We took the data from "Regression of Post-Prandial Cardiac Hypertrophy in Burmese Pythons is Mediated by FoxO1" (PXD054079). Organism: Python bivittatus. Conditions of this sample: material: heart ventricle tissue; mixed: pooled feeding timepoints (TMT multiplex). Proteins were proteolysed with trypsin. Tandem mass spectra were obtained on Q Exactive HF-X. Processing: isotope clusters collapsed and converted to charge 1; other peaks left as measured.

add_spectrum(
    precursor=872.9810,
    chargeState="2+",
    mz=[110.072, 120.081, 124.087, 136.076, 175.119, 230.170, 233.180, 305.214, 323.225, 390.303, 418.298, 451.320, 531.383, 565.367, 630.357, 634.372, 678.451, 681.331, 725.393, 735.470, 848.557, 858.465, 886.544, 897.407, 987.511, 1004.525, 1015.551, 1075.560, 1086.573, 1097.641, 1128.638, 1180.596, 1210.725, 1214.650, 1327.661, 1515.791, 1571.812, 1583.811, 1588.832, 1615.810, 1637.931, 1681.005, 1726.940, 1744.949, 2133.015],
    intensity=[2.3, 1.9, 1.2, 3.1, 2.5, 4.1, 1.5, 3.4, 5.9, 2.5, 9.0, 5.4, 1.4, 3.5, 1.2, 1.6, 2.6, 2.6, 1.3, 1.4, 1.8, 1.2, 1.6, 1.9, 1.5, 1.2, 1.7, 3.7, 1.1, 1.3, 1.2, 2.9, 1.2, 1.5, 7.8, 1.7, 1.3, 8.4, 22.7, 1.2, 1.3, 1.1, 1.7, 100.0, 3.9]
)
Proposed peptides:
#1 (tmtpro)-IFLGISEGSAQYR	99%
PTMs: a TMTpro tag on the N-terminus
Calculated mass: 1743.9480 Da
Cleavages seen: 7 of 12
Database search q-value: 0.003
Neutral mass: 1743.947 Da
Peptide ends: one end was not made by the enzyme
Annotated peaks:
120.08: immonium F
136.08: immonium Y
175.12: y1
305.21: tag ion
390.30: a1
418.30: b1
565.37: b2
678.45: b3
681.33: y6
735.47: b4
848.56: b5
897.41: y8
1180.60: y11
1327.66: y12
1744.95: precursor